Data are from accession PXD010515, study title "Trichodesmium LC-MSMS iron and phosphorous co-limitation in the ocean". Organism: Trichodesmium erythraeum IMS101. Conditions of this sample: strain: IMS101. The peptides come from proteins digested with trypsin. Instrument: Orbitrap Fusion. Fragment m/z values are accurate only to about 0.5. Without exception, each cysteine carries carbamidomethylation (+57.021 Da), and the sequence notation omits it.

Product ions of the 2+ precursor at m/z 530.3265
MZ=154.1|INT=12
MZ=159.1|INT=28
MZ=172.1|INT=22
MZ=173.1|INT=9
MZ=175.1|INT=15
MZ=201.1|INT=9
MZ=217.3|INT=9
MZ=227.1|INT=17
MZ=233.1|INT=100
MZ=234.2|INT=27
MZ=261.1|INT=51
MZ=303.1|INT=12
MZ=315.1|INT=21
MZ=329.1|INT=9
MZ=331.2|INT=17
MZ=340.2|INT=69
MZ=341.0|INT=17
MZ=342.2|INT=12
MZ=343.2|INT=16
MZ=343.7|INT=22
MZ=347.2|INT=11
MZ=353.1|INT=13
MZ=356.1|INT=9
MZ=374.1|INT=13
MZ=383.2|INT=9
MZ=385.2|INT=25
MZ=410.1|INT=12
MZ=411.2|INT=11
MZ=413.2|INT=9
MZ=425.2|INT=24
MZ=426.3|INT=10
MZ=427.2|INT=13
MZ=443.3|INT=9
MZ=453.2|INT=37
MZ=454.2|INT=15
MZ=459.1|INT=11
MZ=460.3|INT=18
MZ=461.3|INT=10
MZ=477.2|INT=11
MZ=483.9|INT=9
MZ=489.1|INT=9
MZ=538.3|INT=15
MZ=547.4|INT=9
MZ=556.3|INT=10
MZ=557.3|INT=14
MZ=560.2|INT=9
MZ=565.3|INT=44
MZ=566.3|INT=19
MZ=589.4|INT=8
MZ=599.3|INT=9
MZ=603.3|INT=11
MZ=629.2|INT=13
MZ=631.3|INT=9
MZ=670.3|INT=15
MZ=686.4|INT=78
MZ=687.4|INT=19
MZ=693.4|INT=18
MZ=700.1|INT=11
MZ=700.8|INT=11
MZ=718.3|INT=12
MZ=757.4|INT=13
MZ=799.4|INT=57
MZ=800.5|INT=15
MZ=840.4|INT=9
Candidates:
  FILPELISK, probability 0.99
Precursor error: +0.8 ppm; Bond coverage: 5 of 8; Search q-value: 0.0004; Protein: protein-glutamate O-methyltransferase (Tery_4228, Q10WZ5); Protein positions: 90-98; Protein's organism: Trichodesmium erythraeum; Measured neutral mass: 1058.638 Da; Order not shown by the fragments: F1-I2, I7-K9
Fragment assignments: {"a2": 233.1, "b2": 261.1, "y6(2+)": 343.7, "y3": 347.2, "b3-H2O": 356.1, "b3": 374.1, "y4-NH3 or a4": 443.3, "b4-H2O": 453.2, "b4-H2O isotope": 454.2, "y4": 460.3, "y5": 589.4, "y6": 686.4, "y6 isotope": 687.4, "y7": 799.4, "y7 isotope": 800.5}